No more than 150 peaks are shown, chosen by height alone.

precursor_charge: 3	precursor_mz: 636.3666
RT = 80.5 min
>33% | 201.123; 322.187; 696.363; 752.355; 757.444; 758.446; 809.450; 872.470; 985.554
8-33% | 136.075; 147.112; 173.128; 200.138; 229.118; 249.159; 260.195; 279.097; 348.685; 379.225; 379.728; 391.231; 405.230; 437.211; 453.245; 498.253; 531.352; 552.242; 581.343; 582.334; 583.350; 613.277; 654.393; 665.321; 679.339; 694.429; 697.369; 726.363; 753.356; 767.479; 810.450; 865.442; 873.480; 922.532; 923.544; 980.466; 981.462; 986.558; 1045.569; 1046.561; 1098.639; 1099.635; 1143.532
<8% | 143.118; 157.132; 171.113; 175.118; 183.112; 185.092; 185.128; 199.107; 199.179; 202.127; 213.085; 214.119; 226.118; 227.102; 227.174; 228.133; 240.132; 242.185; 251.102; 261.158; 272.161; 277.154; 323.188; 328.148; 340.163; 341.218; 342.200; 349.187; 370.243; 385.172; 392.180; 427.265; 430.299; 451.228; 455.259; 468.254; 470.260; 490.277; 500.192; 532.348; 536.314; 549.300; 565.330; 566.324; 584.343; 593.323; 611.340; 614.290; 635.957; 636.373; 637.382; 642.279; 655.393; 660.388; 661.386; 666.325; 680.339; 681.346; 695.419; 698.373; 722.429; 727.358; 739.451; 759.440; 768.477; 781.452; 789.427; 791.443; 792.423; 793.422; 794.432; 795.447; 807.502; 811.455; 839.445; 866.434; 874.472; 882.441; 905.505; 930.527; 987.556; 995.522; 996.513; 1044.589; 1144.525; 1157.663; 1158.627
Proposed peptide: DIKPQNLLLDPETGILK (0.99)
Mods: none
Chemical formula: C86H147N21O27
Calculated mass: 1906.0775 Da
Mass error: +0.2 ppm
Intensity explained: 55%
Bonds covered: 11 of 16
Protein: Protein kinase domain-containing protein (100117808, A0A7M7M2H8)
Residues: 232-248
Organism: Nasonia vitripennis
Fragment matches:
mz,ion
143.118,int GI-CO
147.112,y1
171.113,int GI
185.092,int DP-CO
199.107,int PE-CO
199.179,int LL-CO
201.123,a2
202.127,a2 isotope
213.085,int DP
226.118,int PQ
227.102,int PE
227.174,int LL
228.133,int NL
229.118,b2
242.185,y2-H2O
260.195,y2
272.161,int TGI
322.187,y6-NH3++
328.148,int PET
340.163,int PQN
341.218,int NLL
342.200,int LLD
348.685,b6++
349.187,b6++ isotope
379.225,y7++
379.728,y7++ isotope
385.172,int PETG
405.230,b7++
430.299,y4
453.245,int PQNL
468.254,int KPQN
498.253,int PETGI
531.352,y5
566.324,int PQNLL
611.340,int PETGIL
660.388,y6
661.386,y6 isotope
679.339,b6-NH3
680.339,b6-NH3 isotope
681.346,b6-NH3 2nd isotope
696.363,b6
697.369,b6 isotope
698.373,b6 2nd isotope
757.444,y7
758.446,y7 isotope
781.452,a7
791.443,b7-H2O
792.423,b7-NH3
793.422,b7-NH3 isotope
809.450,b7
810.450,b7 isotope
811.455,b7 2nd isotope
872.470,y8
873.480,y8 isotope
905.505,b8-NH3
922.532,b8
985.554,y9
986.558,y9 isotope
987.556,y9 2nd isotope
1098.639,y10
1099.635,y10 isotope
Probably mixed in: AKGLGGVAIYDLSLDDFR, charge 3, m/z 637.34; its peaks: y1 175.118, b2 200.138, b4 370.243, b5 427.265, y3 437.211, y4 552.242, b8 654.393, y5 665.321, y6 752.355, b9 767.479, y7 865.442, y8 980.466, b11 1045.569, y9 1143.532

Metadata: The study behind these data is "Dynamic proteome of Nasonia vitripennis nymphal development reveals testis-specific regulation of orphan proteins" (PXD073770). In terms of species, the sample is from Nasonia vitripennis. Enzyme used for proteolysis: trypsin. Instrument = Q Exactive HF.